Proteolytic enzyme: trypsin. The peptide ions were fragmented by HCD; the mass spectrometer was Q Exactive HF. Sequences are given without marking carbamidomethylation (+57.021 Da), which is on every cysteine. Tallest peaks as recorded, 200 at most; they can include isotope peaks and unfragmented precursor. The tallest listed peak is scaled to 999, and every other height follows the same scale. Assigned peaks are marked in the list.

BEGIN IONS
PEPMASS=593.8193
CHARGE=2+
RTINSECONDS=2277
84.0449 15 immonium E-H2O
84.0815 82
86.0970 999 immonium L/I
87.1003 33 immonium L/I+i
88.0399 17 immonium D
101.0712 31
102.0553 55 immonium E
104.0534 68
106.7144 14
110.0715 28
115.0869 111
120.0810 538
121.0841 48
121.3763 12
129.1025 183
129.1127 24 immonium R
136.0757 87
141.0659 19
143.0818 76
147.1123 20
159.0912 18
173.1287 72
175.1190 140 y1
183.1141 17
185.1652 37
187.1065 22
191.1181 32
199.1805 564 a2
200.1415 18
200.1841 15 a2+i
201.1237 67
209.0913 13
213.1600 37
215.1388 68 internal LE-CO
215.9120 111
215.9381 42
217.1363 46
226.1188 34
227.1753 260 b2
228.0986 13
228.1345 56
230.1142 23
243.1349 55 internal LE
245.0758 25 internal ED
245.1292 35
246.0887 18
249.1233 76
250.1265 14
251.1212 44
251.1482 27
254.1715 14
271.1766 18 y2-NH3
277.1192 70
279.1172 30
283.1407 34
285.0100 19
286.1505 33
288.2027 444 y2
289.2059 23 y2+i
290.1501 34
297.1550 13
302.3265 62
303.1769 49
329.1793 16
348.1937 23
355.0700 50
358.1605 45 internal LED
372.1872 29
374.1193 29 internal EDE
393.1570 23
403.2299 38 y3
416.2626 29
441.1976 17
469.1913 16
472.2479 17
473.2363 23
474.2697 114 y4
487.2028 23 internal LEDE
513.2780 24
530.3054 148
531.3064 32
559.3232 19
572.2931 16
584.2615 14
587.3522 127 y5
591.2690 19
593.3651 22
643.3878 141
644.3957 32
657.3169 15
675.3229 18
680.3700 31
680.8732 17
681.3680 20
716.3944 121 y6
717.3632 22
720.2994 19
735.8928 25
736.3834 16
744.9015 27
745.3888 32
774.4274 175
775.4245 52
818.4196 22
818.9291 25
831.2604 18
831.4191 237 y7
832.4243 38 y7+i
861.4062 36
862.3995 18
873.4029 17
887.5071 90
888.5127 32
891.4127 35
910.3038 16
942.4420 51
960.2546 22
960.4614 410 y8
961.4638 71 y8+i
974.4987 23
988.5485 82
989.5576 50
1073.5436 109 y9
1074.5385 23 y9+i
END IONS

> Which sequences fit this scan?
- ILEDEIADLR	0.99

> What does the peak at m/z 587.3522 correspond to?
The ion y5 gives the peak at m/z 587.3522; it corresponds to the last 5 residues (IADLR), charge 1+.

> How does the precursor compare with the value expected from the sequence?
theoretical_mz=593.8193; error=-0.1 ppm.

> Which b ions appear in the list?
b2.